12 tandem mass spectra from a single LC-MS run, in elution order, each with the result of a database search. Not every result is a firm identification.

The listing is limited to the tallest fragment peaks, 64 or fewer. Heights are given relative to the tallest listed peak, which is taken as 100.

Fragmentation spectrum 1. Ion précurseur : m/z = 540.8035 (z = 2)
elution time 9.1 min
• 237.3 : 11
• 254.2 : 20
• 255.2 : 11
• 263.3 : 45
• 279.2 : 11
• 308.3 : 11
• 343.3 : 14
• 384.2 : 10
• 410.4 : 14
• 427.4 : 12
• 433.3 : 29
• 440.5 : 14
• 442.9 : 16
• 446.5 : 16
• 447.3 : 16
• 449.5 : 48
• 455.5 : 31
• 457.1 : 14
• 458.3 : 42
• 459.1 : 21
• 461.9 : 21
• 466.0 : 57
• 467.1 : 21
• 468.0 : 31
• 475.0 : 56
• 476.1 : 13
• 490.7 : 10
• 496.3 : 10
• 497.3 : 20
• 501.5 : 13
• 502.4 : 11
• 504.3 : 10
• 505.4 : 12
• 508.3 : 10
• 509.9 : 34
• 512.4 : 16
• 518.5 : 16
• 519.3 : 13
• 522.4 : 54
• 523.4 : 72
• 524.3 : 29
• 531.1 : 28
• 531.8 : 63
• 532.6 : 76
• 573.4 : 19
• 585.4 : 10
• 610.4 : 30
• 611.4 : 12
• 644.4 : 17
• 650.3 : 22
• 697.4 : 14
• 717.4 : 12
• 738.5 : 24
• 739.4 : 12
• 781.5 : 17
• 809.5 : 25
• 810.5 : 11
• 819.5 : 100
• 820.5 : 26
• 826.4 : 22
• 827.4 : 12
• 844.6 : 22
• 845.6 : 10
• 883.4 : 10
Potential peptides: {"GTIAKSGTKAF": "99%"}
Assignments:
| m/z | ion |
|---|---|
| 237.3 | y2+ |
| 254.2 | b3-H2O+ |
| 343.3 | b4+ |
| 458.3 | b10++ |
| 461.9 | y9++ |
| 505.4 | y5-H2O+ |
| 512.4 | y10++ |
| 523.4 | y5+ |
| 524.3 | y5+ 13C |
| 531.8 | precursor-H2O++ |
| 610.4 | y6+ |
| 611.4 | y6+ 13C |
| 738.5 | y7+ |
| 739.4 | y7+ 13C |
| 809.5 | y8+ |
| 810.5 | y8+ 13C |
| 844.6 | b9+ |
| 845.6 | b9+ 13C |

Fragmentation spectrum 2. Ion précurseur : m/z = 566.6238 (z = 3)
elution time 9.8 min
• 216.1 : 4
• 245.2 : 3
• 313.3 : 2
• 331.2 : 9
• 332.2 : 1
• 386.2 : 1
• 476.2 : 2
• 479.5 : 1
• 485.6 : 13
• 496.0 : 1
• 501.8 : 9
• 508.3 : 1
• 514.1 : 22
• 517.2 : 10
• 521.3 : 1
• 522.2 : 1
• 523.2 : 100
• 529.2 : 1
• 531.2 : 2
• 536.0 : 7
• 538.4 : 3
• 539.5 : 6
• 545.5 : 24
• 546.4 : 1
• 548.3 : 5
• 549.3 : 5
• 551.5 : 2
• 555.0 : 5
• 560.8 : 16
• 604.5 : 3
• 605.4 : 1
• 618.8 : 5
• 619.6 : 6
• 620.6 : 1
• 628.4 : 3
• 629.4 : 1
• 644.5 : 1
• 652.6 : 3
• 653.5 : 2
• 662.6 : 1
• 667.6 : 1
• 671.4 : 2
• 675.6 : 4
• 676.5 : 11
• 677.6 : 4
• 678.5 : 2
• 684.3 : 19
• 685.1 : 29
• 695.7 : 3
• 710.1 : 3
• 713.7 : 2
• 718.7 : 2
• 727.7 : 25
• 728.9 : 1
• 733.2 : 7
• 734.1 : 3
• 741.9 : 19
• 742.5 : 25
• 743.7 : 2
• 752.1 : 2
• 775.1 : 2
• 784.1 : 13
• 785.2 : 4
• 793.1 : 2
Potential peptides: {"SKDPNEKRDHM[+15.9949]VLL": "99%"}
Assignments:
| m/z | ion |
|---|---|
| 216.1 | b2+ |
| 245.2 | y2+ |
| 331.2 | b3+ |
| 485.6 | b12+++ |
| 523.2 | b13+++ |
| 560.8 | precursor-H2O+++ |
| 604.5 | b10++ |
| 628.4 | y5+ |
| 629.4 | y5+ 13C |
| 671.4 | b6+ |
| 684.3 | y11++ |
| 727.7 | b12++ |
| 741.9 | y12++ |
| 784.1 | b13++ |

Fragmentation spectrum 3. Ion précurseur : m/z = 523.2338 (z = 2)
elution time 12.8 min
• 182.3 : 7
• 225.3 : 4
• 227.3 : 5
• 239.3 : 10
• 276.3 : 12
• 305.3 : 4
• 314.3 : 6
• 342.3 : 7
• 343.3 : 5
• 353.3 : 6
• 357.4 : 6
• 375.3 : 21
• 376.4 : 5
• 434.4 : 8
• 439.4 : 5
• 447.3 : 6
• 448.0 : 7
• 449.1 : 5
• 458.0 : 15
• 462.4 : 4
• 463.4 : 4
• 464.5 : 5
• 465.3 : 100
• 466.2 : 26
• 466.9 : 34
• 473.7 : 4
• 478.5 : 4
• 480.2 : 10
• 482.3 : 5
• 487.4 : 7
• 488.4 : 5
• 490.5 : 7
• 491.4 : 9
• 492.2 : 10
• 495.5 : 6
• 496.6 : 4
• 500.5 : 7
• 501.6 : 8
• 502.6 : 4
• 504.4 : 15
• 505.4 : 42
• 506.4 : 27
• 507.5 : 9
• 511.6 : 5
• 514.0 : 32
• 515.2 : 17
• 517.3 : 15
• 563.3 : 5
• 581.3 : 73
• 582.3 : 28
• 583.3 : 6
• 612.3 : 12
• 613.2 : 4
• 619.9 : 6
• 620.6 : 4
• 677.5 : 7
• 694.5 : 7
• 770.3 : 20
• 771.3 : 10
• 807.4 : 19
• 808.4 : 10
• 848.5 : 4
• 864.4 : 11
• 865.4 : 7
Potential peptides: {"FKSAM[+15.9949]PEGY": "98%"}
Assignments:
| m/z | ion |
|---|---|
| 182.3 | y1+ |
| 239.3 | y2+ |
| 276.3 | b2+ |
| 434.4 | b4+ |
| 447.3 | y4-H2O+ |
| 465.3 | y4+ |
| 466.2 | y4+ 13C |
| 514.0 | precursor-H2O++ |
| 563.3 | b5-H2O+ |
| 581.3 | b5+ |
| 582.3 | b5+ 13C |
| 612.3 | y5+ |
| 613.2 | y5+ 13C |
| 770.3 | y7+ |
| 771.3 | y7+ 13C |
| 807.4 | b7+ |
| 808.4 | b7+ 13C |
| 864.4 | b8+ |
| 865.4 | b8+ 13C |

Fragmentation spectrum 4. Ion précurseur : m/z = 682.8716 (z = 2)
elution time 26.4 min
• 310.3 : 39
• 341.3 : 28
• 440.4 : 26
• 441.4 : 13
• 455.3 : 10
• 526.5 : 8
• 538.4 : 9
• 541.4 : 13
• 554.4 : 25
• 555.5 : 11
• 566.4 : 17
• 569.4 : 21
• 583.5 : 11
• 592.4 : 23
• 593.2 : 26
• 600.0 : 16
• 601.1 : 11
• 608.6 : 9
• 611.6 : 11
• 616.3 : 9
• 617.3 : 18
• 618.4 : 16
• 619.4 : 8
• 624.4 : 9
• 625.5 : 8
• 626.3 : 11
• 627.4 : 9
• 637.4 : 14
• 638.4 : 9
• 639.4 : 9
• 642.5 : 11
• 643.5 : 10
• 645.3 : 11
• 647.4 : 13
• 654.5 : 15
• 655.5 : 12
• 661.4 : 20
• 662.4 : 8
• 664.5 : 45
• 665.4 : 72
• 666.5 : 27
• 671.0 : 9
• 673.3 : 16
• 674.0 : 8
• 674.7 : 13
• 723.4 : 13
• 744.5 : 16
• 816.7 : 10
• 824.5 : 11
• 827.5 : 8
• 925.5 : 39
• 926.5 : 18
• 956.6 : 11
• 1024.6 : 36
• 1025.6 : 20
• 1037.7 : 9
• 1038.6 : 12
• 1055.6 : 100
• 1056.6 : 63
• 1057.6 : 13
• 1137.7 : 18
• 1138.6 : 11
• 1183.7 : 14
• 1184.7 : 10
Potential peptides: {"NLLVTTGQEVKY": "99%"}
Assignments:
| m/z | ion |
|---|---|
| 310.3 | y2+ |
| 341.3 | b3+ |
| 440.4 | b4+ |
| 538.4 | y4+ |
| 541.4 | b5+ |
| 569.4 | y10++ |
| 624.4 | b6-H2O+ |
| 642.5 | b6+ |
| 674.0 | precursor-H2O++ |
| 723.4 | y6+ |
| 824.5 | y7+ |
| 827.5 | b8+ |
| 925.5 | y8+ |
| 926.5 | y8+ 13C |
| 956.6 | b9+ |
| 1024.6 | y9+ |
| 1025.6 | y9+ 13C |
| 1037.7 | b10-H2O+ |
| 1038.6 | b10-NH3+ |
| 1055.6 | b10+ |
| 1056.6 | b10+ 13C |
| 1137.7 | y10+ |
| 1138.6 | y10+ 13C |
| 1183.7 | b11+ |
| 1184.7 | b11+ 13C |

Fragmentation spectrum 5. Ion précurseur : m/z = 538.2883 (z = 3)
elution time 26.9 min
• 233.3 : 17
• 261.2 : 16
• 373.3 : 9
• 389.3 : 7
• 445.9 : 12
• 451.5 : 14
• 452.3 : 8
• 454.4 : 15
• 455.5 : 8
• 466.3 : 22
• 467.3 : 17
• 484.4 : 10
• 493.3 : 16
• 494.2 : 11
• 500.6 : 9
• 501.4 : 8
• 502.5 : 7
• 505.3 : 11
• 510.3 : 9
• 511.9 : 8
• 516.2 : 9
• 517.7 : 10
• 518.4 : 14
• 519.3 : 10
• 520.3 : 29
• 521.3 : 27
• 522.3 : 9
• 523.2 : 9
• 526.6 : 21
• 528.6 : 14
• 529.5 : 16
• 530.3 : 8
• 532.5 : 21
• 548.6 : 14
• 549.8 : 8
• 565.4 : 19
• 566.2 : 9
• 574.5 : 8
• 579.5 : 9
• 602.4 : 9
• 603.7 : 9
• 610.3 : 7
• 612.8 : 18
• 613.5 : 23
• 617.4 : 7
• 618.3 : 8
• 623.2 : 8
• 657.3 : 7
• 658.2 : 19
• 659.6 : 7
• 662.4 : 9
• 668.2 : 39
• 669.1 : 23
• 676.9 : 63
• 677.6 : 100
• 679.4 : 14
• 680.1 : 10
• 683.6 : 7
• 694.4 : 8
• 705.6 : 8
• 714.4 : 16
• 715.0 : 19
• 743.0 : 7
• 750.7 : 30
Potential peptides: {"IFQEVKSSDIAKTF": "99%"}
Assignments:
| m/z | ion |
|---|---|
| 261.2 | b2+ |
| 373.3 | b6++ |
| 389.3 | b3+ |
| 466.3 | y4+ |
| 532.5 | precursor-H2O+++ |
| 548.6 | y10++ |
| 574.5 | b10++ |
| 579.5 | y5+ |
| 612.8 | y11++ |
| 617.4 | b5+ |
| 676.9 | y12++ |
| 694.4 | y6+ |
| 750.7 | y13++ |

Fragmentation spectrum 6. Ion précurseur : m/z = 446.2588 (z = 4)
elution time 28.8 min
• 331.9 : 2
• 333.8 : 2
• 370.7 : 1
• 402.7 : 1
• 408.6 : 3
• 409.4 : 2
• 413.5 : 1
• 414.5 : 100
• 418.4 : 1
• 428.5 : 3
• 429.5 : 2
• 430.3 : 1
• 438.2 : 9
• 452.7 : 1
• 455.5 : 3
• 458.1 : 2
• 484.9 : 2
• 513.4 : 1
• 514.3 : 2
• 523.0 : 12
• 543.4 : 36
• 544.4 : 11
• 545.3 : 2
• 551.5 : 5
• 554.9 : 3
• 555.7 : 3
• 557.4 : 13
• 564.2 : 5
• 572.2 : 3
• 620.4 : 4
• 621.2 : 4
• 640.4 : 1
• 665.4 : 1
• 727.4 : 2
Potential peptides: {"RGTLDPVEKALRDAKL": "90%"}
Assignments:
| m/z | ion |
|---|---|
| 543.4 | b5+ |
| 544.4 | b5+ 13C |
| 620.4 | y11++ |

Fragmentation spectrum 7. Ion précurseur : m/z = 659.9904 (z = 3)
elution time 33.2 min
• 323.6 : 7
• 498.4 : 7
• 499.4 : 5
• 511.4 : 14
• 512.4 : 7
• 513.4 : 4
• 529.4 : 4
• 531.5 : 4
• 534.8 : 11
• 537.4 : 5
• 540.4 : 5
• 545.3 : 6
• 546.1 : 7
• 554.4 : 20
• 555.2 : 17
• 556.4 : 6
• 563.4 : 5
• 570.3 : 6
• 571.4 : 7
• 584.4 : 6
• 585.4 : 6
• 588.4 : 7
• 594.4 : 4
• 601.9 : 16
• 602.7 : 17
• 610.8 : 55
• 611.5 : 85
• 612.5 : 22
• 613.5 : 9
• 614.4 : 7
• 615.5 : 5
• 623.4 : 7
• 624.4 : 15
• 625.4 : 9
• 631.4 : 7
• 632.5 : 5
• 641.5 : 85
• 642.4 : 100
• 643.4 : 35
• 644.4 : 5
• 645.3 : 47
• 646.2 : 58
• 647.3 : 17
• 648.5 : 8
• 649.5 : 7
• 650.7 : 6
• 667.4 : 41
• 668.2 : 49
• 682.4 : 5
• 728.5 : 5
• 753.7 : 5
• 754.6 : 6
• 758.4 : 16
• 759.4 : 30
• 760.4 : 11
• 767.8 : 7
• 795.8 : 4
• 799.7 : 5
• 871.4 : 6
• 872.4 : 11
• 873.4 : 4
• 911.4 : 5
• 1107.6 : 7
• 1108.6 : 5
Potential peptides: {"QQNTPIGDGPVLLPDNHY": "90%"}
Assignments:
| m/z | ion |
|---|---|
| 534.8 | y9++ |
| 601.9 | b12-H2O++ |
| 610.8 | b12++ |
| 645.3 | y5+ |
| 667.4 | b13++ |
| 682.4 | b6+ |
| 758.4 | y6+ |
| 871.4 | y7+ |
| 911.4 | b9+ |
| 1107.6 | b11+ |
| 1108.6 | b11+ 13C |

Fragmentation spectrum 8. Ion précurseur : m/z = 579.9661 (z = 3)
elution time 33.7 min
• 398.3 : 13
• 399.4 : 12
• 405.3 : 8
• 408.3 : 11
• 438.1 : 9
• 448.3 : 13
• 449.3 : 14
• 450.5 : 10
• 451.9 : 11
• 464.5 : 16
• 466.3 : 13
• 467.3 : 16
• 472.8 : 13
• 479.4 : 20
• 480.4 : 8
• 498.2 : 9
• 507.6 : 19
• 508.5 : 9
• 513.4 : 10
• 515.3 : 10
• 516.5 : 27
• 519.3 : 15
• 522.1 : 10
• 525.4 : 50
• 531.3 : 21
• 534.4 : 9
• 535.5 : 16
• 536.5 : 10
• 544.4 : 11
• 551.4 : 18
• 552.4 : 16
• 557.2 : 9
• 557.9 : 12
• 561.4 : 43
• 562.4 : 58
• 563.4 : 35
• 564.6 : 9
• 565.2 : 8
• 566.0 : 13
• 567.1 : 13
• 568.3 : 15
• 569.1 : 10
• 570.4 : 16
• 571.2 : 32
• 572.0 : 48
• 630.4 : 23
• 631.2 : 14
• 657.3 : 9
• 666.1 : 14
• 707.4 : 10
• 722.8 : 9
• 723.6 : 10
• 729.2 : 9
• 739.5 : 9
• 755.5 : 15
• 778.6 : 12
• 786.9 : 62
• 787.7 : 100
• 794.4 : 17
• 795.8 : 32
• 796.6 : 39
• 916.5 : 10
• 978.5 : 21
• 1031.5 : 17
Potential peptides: {"GFLRDNQLSEVANKF": "90%"}
Assignments:
| m/z | ion |
|---|---|
| 408.3 | y3+ |
| 472.8 | b8++ |
| 479.4 | y4+ |
| 480.4 | y4+ 13C |
| 516.5 | b9++ |
| 525.4 | b14+++ |
| 572.0 | b10-H2O++ |
| 630.4 | b11++ |
| 666.1 | b12++ |
| 707.4 | y6+ |
| 722.8 | b13++ |
| 786.9 | b14++ |
| 794.4 | y7+ |
| 1031.5 | b9+ |

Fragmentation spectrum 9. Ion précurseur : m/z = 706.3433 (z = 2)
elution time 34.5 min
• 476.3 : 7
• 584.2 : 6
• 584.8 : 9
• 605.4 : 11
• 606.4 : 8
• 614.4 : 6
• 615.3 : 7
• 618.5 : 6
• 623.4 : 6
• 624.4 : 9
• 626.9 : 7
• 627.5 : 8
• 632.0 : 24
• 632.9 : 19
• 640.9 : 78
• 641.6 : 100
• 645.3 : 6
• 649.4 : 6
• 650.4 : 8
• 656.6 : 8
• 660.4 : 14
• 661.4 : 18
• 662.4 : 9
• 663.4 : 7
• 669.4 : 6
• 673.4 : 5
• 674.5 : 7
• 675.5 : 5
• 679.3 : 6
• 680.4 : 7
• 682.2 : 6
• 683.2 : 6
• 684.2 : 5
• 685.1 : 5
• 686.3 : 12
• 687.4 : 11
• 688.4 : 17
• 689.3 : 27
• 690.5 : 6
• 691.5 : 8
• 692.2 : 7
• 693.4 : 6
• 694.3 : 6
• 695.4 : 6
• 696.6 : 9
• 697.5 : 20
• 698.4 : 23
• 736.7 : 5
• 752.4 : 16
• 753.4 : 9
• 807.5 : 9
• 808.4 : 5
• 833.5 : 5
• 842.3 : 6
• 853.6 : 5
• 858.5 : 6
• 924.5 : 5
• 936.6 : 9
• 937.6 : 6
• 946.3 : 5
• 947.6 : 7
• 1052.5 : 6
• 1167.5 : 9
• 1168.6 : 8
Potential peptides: {"HLPQEFGDQDLL": "50%", "HLPQEFGDQDIL": "50%"}
These differ only by I and L, which have the same mass.
Assignments, assuming the first:
| m/z | ion |
|---|---|
| 476.3 | b4+ |
| 605.4 | b5+ |
| 640.9 | b11++ |
| 660.4 | y6+ |
| 697.5 | precursor-H2O++ |
| 752.4 | b6+ |
| 753.4 | b6+ 13C |
| 807.5 | y7+ |
| 808.4 | y7+ 13C |
| 924.5 | b8+ |
| 936.6 | y8+ |
| 937.6 | y8+ 13C |
| 1052.5 | b9+ |
| 1167.5 | b10+ |
| 1168.6 | b10+ 13C |

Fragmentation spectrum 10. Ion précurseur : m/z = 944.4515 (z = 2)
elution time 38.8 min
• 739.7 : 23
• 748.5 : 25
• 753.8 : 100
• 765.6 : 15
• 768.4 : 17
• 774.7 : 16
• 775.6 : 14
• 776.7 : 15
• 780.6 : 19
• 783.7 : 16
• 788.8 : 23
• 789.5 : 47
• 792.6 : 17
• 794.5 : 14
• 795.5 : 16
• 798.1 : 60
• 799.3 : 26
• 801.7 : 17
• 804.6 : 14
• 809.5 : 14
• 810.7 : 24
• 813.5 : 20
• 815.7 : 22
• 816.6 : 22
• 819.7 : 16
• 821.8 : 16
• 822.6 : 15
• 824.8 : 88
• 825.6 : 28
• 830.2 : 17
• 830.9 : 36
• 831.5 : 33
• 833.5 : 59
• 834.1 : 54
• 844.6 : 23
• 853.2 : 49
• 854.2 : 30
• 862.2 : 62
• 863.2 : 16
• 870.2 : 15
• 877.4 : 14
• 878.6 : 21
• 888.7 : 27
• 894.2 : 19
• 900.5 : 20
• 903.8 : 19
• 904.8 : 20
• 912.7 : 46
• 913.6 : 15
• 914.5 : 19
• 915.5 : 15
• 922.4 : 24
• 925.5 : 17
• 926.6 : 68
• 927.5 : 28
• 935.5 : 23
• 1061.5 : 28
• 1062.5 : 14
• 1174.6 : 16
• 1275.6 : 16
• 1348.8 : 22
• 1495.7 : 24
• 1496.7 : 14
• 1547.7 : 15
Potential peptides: {"NILGTNTIM[+15.9949]DKMM[+15.9949]VAGF": "70%", "NILGTNTIM[+15.9949]DKM[+15.9949]MVAGF": "25%"}
The site of the modification is ambiguous.
Assignments, assuming the first:
| m/z | ion |
|---|---|
| 798.1 | b14++ |
| 799.3 | y7+ |
| 809.5 | b8-H2O+ |
| 830.9 | y15++ |
| 833.5 | b15++ |
| 862.2 | b16++ |
| 914.5 | y8+ |
| 935.5 | precursor-H2O++ |
| 1061.5 | y9+ |
| 1062.5 | y9+ 13C |
| 1174.6 | y10+ |
| 1275.6 | y11+ |
| 1348.8 | b12+ |
| 1495.7 | b13+ |
| 1496.7 | b13+ 13C |
| 1547.7 | y14+ |

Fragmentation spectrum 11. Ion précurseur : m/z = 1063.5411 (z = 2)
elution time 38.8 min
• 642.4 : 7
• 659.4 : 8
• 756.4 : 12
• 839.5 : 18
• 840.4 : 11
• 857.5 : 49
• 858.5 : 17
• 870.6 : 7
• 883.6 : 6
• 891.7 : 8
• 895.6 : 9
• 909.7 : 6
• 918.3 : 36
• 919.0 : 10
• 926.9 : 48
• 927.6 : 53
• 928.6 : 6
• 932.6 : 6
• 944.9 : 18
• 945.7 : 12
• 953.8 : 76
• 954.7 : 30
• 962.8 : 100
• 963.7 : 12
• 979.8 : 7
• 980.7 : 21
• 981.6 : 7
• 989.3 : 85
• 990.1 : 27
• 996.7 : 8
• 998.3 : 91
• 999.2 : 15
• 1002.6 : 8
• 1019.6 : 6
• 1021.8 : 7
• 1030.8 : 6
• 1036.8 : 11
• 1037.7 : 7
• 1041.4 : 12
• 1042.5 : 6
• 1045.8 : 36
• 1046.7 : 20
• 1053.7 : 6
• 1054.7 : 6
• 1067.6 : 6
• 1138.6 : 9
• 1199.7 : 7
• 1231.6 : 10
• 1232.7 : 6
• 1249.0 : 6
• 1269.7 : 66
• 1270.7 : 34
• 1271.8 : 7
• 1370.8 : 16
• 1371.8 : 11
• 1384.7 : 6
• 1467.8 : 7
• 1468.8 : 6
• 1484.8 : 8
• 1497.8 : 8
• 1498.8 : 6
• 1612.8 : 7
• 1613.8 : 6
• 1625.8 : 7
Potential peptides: {"QNLAALAAAASAAQNTPSGTNAL": "50%", "QAHPAGPPTLDPVNDLQLKD": "20%"}
The fragments do not clearly separate these candidates.
Assignments, assuming the first:
| m/z | ion |
|---|---|
| 642.4 | y7-NH3+ |
| 659.4 | y7+ |
| 895.6 | b10+ |
| 1002.6 | y10+ |
| 1053.7 | b12+ |
| 1054.7 | precursor-H2O++ |
| 1231.6 | y13+ |
| 1232.7 | y13+ 13C |
| 1467.8 | b16+ |
| 1468.8 | b16+ 13C |
| 1497.8 | y17-H2O+ |

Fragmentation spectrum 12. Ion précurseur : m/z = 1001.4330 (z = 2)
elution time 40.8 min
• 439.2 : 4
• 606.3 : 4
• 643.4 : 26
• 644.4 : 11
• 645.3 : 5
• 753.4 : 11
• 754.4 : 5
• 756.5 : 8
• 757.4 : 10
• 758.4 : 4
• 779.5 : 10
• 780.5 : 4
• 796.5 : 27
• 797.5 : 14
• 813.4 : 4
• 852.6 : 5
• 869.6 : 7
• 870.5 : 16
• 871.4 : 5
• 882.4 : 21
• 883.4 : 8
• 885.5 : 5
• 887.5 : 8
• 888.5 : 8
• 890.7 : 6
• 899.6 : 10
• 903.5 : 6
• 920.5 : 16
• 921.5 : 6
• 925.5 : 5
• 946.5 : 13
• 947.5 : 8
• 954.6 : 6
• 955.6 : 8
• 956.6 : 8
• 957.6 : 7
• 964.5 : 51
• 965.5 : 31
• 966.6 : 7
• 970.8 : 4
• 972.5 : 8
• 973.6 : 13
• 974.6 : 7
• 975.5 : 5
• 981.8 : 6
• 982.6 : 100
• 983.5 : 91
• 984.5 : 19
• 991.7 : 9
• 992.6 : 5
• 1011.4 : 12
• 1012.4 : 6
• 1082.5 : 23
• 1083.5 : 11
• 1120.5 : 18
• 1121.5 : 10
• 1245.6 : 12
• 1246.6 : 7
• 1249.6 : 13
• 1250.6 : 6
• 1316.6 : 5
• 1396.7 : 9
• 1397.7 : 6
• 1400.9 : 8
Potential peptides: {"LITNDEAYAEEFGNETW": "90%"}
Assignments:
| m/z | ion |
|---|---|
| 606.3 | y5+ |
| 753.4 | y6+ |
| 754.4 | y6+ 13C |
| 757.4 | b7+ |
| 758.4 | b7+ 13C |
| 882.4 | y7+ |
| 883.4 | y7+ 13C |
| 903.5 | b8-NH3+ |
| 920.5 | b8+ |
| 921.5 | b8+ 13C |
| 973.6 | b9-H2O+ |
| 1011.4 | y8+ |
| 1012.4 | y8+ 13C |
| 1082.5 | y9+ |
| 1083.5 | y9+ 13C |
| 1120.5 | b10+ |
| 1121.5 | b10+ 13C |
| 1245.6 | y10+ |
| 1246.6 | y10+ 13C |
| 1249.6 | b11+ |
| 1250.6 | b11+ 13C |
| 1316.6 | y11+ |
| 1396.7 | b12+ |
| 1397.7 | b12+ 13C |

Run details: Biological source: Homo sapiens. GFP-trap immunoprecipitation of GFP-CELF1, SDS-PAGE gel excision (50-120 kDa), trypsin or chymotrypsin digestion; nano-LC C18 45 min gradient, Orbitrap Fusion Lumos DDA top 30, CID ion trap MS/MS; Mascot search with phospho and GlyGly modifications. Experimental condition: strain: MCF-10A; material: cells, GFP-CELF1 immunoprecipitate gel band; genotype: overexpression of GFP-tagged wild-type CELF1; extract: chymotrypsin digest. Proteins were digested with chymotrypsin. The instrument in this experiment was Orbitrap Fusion Lumos; ions were fragmented by CID. Fragments were measured at unit resolution, so match them within 0.5 m/z.